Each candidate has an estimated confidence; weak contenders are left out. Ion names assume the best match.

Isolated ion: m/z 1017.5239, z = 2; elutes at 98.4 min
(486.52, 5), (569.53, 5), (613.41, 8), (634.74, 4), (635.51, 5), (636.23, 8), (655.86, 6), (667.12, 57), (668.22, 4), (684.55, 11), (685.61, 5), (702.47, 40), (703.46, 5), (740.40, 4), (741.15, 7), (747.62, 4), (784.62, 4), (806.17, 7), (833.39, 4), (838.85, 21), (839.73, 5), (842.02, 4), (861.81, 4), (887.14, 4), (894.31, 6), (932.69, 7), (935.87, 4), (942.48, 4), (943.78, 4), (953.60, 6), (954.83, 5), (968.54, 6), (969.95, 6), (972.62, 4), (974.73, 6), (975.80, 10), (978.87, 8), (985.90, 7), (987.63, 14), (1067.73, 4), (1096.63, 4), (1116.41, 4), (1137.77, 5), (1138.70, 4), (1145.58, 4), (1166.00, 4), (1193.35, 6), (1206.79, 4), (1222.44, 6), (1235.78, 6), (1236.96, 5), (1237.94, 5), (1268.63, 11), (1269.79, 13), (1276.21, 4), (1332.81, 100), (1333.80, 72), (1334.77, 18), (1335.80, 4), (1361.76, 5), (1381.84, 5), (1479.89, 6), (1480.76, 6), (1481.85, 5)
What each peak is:
1332.81 → y12
1333.80 → y12 13C
667.12 → y12 2+
702.47 → b7
838.85 → y15 2+
684.55 → b7-H2O
1480.76 → y13 13C
968.54 → y8
1479.89 → y13
953.60 → b10
1235.78 → y11
1361.76 → b14-H2O
1236.96 → y11 13C
703.46 → b7 13C
685.61 → b7-H2O 13C
Suggested sequence: AATDPVFPPGIVDVYGIM[+15.9949]R (fairly high)
Modified residues: oxidation on M18; Intensity explained: 55%; Cleavages seen: 6 of 18

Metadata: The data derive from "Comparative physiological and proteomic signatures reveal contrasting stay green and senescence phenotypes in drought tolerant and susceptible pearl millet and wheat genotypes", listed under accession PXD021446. Species listed for the study: Triticum aestivum and [Pennisetum] glaucum subsp. monodii. Recorded for this sample: extract: total protein, SDS-PAGE pre-fractionated, in-gel tryptic digest. The enzyme used for digestion was trypsin. Precursors were fragmented using CID; instrument: LTQ Orbitrap Elite. Fragment tolerance: 0.5 m/z.